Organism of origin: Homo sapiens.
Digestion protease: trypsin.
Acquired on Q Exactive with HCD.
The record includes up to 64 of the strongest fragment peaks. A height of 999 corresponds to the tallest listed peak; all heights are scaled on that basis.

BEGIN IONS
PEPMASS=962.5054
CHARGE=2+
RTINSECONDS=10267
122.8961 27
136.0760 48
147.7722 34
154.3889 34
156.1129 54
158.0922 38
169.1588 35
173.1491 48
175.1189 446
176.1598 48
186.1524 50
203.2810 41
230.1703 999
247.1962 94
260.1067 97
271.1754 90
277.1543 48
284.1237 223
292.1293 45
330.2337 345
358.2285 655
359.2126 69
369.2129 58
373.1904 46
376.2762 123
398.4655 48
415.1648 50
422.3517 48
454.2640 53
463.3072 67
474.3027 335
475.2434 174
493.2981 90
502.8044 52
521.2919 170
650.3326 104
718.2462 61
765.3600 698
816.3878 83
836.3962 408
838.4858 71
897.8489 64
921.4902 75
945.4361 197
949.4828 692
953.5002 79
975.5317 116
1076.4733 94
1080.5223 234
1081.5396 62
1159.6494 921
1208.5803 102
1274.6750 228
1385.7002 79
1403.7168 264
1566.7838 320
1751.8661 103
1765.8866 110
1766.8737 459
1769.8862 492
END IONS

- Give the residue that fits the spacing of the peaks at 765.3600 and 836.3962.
  Taking the difference yields 71.0362, in agreement with alanine (A), residue mass 71.0371.

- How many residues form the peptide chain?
  Residue count: 14.

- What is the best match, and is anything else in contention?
  (tmt)-QYEDALMQLESVLR
Certainty: near certain, 99%

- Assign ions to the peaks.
  136.0760 is Imm-Y; 158.0922 is y1-NH3; 175.1189 is y1; 230.1703 is cleaved tag; 260.1067 is internal MQ; 271.1754 is y2-NH3; 330.2337 is a1; 358.2285 is b1; 373.1904 is internal LMQ; 474.3027 is y4; 493.2981 is a2; 521.2919 is b2; 650.3326 is b3; 765.3600 is b4; 836.3962 is b5; 921.4902 is a6; 949.4828 is b6; 953.5002 is parent-H2O(2+); 975.5317 is y8; 1080.5223 is b7; 1159.6494 is y10; 1208.5803 is b8; 1274.6750 is y11; 1385.7002 is y12-H2O; 1403.7168 is y12; 1566.7838 is y13